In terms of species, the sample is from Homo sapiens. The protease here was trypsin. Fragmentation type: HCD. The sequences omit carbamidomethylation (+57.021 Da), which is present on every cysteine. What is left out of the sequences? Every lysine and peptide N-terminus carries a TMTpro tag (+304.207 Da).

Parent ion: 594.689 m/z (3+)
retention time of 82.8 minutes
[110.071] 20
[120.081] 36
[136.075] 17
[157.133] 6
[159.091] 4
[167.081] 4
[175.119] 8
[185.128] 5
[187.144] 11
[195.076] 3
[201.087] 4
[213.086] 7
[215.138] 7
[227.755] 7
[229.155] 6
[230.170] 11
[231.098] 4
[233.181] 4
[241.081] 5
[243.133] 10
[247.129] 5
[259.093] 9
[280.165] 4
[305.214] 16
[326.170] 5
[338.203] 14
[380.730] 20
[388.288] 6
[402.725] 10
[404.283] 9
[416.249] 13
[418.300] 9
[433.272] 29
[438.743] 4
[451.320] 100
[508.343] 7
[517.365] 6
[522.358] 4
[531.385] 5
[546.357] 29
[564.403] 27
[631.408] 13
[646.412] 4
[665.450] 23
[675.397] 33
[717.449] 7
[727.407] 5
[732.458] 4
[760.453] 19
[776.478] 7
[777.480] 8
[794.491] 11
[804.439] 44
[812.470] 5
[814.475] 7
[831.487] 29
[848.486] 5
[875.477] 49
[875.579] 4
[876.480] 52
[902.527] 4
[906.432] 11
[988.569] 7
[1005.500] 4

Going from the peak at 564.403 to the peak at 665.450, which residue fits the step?
Observed difference: 101.047. Matching residue: threonine (T). Residue mass: 101.048.

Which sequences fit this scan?
#1 QLEEALETLK (secure)

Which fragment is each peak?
[(157.133, "int(AL-CO)"), (185.128, "int(AL)"), (187.144, "int(TL-CO)"), (201.087, "int(EA)"), (213.086, "int(ET-H2O)"), (215.138, "int(TL)"), (231.098, "int(ET)"), (241.081, "int(EE-H2O)"), (243.133, "int(LE)"), (259.093, "int(EE)"), (305.214, "whole tag"), (433.272, "b1"), (451.320, "y1"), (546.357, "b2"), (564.403, "y2"), (665.450, "y3"), (675.397, "b3"), (776.478, "y4-H2O"), (794.491, "y4"), (804.439, "b4"), (875.477, "b5"), (876.480, "b5 iso1"), (988.569, "b6")]